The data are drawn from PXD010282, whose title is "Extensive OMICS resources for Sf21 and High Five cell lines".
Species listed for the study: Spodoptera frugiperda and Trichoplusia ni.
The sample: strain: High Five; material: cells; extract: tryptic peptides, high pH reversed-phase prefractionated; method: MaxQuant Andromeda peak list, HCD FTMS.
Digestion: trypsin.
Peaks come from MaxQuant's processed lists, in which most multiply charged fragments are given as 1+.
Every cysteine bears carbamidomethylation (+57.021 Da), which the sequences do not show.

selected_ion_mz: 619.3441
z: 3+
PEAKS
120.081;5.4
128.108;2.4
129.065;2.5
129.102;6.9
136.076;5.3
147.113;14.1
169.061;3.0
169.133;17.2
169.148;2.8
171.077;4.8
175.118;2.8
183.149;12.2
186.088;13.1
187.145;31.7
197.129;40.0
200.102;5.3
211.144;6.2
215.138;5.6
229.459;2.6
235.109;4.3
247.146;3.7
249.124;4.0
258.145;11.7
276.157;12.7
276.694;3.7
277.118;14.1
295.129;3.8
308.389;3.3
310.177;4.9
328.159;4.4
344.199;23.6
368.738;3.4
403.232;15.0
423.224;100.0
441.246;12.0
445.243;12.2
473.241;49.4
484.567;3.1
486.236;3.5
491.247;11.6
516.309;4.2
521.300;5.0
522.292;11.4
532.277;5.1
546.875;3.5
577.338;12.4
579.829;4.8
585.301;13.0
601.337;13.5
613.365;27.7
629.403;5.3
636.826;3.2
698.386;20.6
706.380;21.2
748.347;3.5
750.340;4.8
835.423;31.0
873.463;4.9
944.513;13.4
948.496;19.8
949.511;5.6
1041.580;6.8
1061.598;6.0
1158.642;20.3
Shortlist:
  VSAQQALPLIEEGPLYK (confidence 0.99)
Formula: C85H138N20O26
Error: +0.7 ppm
Bonds covered: 10 of 16
Protein match: CDK-activating kinase assembly factor MAT1 (LOC113499156, A0A7E5W3V7)
Protein's organism: Trichoplusia ni
Order taken from the database: V1-A3, Q4-A6, G13-L15
Peaks accounted for:
  835.42 y7
  706.38 y6
  698.39 b7
  1158.64 y10
  948.50 y8
  147.11 y1
  585.30 b6
  577.34 y5
  441.25 int(QQAL)
  258.15 b3
  522.29 y9-H2O++
  129.10 y1-H2O
  1061.60 y9
  136.08 Imm-Y
  310.18 y2
  579.83 y10++